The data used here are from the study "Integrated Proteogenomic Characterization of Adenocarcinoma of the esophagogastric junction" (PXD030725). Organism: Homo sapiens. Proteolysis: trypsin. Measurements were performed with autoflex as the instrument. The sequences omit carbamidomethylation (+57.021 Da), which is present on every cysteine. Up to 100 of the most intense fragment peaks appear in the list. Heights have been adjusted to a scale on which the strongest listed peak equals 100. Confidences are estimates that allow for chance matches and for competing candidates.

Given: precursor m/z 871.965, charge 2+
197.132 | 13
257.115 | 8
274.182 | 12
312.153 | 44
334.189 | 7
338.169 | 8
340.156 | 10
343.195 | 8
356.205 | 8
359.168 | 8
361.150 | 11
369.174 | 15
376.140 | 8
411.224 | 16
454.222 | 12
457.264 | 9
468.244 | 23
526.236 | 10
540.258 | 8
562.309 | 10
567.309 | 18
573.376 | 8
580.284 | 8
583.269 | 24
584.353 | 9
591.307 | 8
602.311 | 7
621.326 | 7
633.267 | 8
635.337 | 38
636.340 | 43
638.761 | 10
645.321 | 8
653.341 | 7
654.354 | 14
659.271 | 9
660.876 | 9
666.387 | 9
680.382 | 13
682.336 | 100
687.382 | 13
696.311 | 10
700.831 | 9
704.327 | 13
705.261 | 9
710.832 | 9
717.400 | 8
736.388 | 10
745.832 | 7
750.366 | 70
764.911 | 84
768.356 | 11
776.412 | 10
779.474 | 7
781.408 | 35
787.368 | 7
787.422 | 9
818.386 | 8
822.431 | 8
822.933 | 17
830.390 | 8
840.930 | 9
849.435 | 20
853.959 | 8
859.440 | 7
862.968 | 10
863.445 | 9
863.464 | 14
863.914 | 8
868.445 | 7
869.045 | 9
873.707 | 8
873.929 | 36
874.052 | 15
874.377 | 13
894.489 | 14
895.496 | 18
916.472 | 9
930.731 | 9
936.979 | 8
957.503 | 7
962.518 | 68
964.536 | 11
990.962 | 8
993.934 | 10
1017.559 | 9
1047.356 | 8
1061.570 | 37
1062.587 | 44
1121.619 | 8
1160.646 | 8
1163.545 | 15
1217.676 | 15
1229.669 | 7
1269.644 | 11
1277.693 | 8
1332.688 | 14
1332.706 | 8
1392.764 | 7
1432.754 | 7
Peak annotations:
* 682.336 = b7
* 764.911 = y14 2+
* 750.366 = y6
* 962.518 = y8
* 312.153 = b3
* 635.337 = y5
* 1061.570 = y9
* 781.408 = b8
* 583.269 = b6
* 468.244 = int PVDGV
* 849.435 = y7
* 567.309 = int PVDGVV
* 411.224 = b4
* 1217.676 = y11
* 369.174 = int PVDG
* 894.489 = b9
* 863.464 = precursor-H2O 2+ 13C
* 862.968 = precursor-H2O 2+
* 863.445 = precursor-NH3 2+
* 1332.706 = y12
* 822.431 = y15 2+
* 1160.646 = y10
ID: VDPVDGVVLVDPDYLK
Conf.: 0.99
PTMs: none; Molecular formula: C80H127N17O26; Monoisotopic mass: 1741.9138 Da; Matched intensity: 45%; Bonds covered: 11 of 15; Source protein: Beta-arrestin-2 (ARRB2, P32121); Taxon: Homo sapiens